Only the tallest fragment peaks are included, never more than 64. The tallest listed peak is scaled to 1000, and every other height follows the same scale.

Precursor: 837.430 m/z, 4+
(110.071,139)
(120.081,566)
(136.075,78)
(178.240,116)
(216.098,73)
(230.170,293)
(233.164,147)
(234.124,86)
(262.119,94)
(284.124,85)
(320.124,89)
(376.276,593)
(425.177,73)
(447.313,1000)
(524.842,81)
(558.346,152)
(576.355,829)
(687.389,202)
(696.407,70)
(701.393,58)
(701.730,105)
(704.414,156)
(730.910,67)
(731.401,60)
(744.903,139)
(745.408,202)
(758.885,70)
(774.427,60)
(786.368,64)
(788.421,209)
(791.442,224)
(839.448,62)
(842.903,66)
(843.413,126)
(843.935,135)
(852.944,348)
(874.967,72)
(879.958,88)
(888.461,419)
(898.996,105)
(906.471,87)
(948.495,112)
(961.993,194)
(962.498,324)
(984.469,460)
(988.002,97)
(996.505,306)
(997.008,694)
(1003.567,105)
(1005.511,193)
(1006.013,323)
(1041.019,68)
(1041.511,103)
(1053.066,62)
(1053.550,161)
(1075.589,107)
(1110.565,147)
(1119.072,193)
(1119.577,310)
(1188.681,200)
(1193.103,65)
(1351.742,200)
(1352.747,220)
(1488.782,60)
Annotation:
| m/z | ion |
|---|---|
| 376.276 | y1 |
| 447.313 | y2 |
| 576.355 | y3 |
| 704.414 | y4 |
| 791.442 | y5 |
| 906.471 | y6 |
| 1110.565 | y8 |
| 1075.589 | b7 |
| 1188.681 | b8 |
| 1351.742 | b9 |
| 744.903 | b10^2+ |
| 788.421 | b11^2+ |
| 852.944 | b12^2+ |
| 888.461 | b13^2+ |
| 961.993 | b14^2+ |
| 1005.511 | b15^2+ |
| 1119.072 | b17^2+ |
| 558.346 | y3-18 |
| 687.389 | y4-17 |
| 843.935 | b12-18^2+ |
| 996.505 | b15-18^2+ |
| 1053.550 | b16-17^2+ |
| 233.164 | a2 |
| 216.098 | internal-SQ |
| 234.124 | internal-NF-28 |
| 262.119 | internal-NF |
| 320.124 | internal-FGD |
| 425.177 | internal-HSEA |
| 110.071 | imm H |
| 120.081 | imm F |
| 136.075 | imm Y |
| 230.170 | tag ion |
| 745.408 | b10^2+ M+1 |
| 962.498 | b14^2+ M+1 |
| 997.008 | b15-18^2+ M+1 |
| 1006.013 | b15^2+ M+1 |
| 1119.577 | b17^2+ M+1 |
| 1352.747 | b9 M+1 |
Best candidate: FLEDVK[TMT6plex]NLYHSEAFSINFGDSQEAK[TMT6plex] (prob. 99%)
Mods: a TMT 6/10/11-plex tag on K6 and a TMT 6/10/11-plex tag on K25; Intensity explained: 80%; Backbone bonds with an ion: 16 of 24; Source protein: Serpin domain-containing protein (SERPINA4, A0ABI7Y024); Protein positions: 221-245; Species: Felis catus; Neutral mass: 3345.691 Da; Order not shown by the fragments: F1-N7, I16-N17, F18-G19

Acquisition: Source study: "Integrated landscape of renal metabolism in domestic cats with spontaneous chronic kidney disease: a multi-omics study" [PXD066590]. Organism: Felis catus. The sample: material: kidney medulla. Proteins were digested with trypsin. The instrument used was Orbitrap Fusion Lumos.